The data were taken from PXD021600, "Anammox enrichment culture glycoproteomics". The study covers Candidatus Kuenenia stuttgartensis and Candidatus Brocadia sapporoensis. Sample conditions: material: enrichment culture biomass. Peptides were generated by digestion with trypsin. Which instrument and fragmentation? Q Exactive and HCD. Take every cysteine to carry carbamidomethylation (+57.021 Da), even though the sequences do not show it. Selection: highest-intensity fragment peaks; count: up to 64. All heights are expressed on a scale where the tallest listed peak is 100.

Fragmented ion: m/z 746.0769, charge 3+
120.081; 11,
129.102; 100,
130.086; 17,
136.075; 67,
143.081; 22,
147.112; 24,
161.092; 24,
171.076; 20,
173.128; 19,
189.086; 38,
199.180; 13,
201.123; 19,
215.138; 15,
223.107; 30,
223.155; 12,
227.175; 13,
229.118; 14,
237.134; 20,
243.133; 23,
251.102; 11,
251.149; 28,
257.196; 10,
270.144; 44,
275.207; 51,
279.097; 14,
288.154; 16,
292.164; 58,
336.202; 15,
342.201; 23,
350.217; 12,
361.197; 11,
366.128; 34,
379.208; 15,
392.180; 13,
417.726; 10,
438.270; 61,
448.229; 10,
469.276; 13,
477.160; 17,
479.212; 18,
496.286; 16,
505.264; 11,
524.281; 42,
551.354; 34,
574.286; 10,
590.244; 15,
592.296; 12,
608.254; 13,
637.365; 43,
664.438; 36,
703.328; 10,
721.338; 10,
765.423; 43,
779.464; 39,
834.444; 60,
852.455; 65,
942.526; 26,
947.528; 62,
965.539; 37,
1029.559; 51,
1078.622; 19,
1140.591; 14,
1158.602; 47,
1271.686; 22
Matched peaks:
147.112	y1 +K
275.207	y2 +K
438.270	y3 +Y
551.354	y4 +L
664.438	y5 +L
779.464	y6 +D
942.526	y7 +Y
1029.559	y8 +S
1158.602	y9 +E
1271.686	y10 +L
189.086	b2 +ST
288.154	b3 +V
524.281	b5 +VH
637.365	b6 +L
765.423	b7 +Q
852.455	b8 +S
965.539	b9 +L
1078.622	b10 +L
129.102	y1-H2O
130.086	y1-NH3
257.196	y2-H2O
1140.591	y9-H2O
171.076	b2-H2O
270.144	b3-H2O
834.444	b8-H2O
417.726	b8-H2O^2
947.528	b9-H2O
161.092	a2
496.286	a5
173.128	TV-CO internal
199.180	LL-CO internal
201.123	TV internal
215.138	LE-CO internal
223.107	SY-CO internal
223.155	HL-CO internal
227.175	LL internal
229.118	DL internal
237.134	VH internal
243.133	LE internal
251.102	SY internal
251.149	HL internal
279.097	YD internal
292.164	YK internal
336.202	VVH internal
342.201	DLL internal
350.217	VHL internal
366.128	SYD internal
379.208	HLQ internal
392.180	YDL internal
479.212	SYDL internal
505.264	YDLL internal
136.075	immonium Y
Leading candidate: STVVHLQSLLESYDLLYKK
Est. probability: 99%
Precursor mass error: -2.8 ppm
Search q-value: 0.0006
Measured neutral mass: 2235.209 Da
Residues the ladder does not order: S1-T2, V4-H5